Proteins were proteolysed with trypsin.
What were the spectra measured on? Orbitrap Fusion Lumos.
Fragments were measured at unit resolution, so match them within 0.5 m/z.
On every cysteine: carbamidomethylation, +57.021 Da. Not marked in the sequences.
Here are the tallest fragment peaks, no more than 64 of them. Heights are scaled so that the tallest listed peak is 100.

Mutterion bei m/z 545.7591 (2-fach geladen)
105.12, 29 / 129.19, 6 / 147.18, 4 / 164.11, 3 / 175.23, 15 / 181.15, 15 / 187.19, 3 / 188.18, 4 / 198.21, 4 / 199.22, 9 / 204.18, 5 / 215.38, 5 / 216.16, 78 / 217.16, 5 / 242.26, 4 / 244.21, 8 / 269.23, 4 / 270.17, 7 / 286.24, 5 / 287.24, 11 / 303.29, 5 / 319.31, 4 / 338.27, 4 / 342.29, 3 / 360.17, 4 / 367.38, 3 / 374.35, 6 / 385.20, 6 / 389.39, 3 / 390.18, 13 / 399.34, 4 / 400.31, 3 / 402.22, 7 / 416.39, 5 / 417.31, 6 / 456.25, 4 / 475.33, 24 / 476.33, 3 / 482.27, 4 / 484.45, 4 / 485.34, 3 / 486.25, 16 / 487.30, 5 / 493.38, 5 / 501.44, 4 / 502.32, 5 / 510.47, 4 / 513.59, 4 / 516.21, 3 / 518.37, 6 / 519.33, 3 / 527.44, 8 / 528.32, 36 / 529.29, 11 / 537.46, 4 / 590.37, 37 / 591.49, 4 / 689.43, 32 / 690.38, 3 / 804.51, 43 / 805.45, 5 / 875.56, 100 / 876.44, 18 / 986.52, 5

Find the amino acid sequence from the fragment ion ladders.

Precursor m/z = 545.7591, charge = 2+, neutral mass = 1089.504 Da.

y ladder, read from the C-terminal end, beginning with water plus a proton (19.018):
y1 175.23: +156.21 = R
y2 303.29: +128.06 = K/Q
y3 374.35: +71.06 = A
y4 475.33: +100.98 = T
y5 590.37: +115.04 = D
y6 689.43: +99.06 = V
y7 804.51: +115.08 = D
y8 875.56: +71.05 = A
MH+ minus the last y ion: 214.95 = possibly K/Q + S, or N + T

b ladder (N-terminus first), start = proton (1.007):
b2 216.16: +215.15 = possibly K/Q + S, or N + T
b3 287.24: +71.08 = A
b4 402.22: +114.98 = D
b5 501.44: +99.22 = V

These steps get as far as <215.15>ADVDTA(K/Q)R, leaving the gaps open.

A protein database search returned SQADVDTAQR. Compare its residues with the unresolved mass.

215.15 = SQ (calculated 215.091)
Calculated mass 1089.505 Da; observed 1089.504 Da.

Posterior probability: 99%
Fragment annotation: 175.23 y1, 188.18 a2, 198.21 b2-18, 199.22 b2-17, 216.16 b2, 269.23 b3-18, 270.17 b3-17, 286.24 y2-17, 287.24 b3, 303.29 y2, 374.35 y3, 385.20 b4-17, 402.22 b4, 475.33 y4, 476.33 y4 isotope, 501.44 b5, 502.32 y9^2, 590.37 y5, 591.49 y5 isotope, 689.43 y6, 690.38 y6 isotope, 804.51 y7, 805.45 y7 isotope, 875.56 y8, 876.44 y8 isotope, 986.52 y9-17